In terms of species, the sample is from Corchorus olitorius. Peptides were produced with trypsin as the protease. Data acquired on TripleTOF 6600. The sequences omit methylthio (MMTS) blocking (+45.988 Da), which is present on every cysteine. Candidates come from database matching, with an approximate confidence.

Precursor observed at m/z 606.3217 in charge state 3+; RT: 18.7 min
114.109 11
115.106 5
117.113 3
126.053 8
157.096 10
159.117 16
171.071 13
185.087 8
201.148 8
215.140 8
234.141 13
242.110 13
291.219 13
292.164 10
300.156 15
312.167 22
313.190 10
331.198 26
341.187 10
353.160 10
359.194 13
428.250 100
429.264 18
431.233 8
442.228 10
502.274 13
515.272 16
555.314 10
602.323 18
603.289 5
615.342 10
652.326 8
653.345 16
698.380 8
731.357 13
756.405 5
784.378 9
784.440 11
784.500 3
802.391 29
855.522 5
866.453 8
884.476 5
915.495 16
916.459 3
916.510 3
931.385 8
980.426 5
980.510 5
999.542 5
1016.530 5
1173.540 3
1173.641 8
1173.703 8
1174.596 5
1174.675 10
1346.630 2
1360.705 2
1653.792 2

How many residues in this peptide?
18 residues.

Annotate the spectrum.
| m/z | ion |
|---|---|
| 157.096 | y3-H2O++ |
| 159.117 | a2 |
| 215.140 | int TI |
| 234.141 | y2 |
| 300.156 | int AID |
| 313.190 | y3-H2O |
| 331.198 | y3 |
| 341.187 | b4-H2O |
| 359.194 | b4 |
| 428.250 | y4 |
| 429.264 | int TITL |
| 515.272 | y5 |
| 602.323 | y6 |
| 731.357 | y7 |
| 756.405 | y15-H2O++ |
| 784.378 | y8-H2O |
| 802.391 | y8 |
| 884.476 | b9-H2O |
| 915.495 | y9 |
| 916.510 | y9 isotope |
| 1016.530 | y10 |

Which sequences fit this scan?
VSTAIDTITLAESSPPSK, near certain, 99%

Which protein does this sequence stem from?
glucan endo-1,3-beta-D-glucosidase (COLO4_21320, A0A1R3IU39), residues 135 to 152.

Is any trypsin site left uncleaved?
The peptide contains none.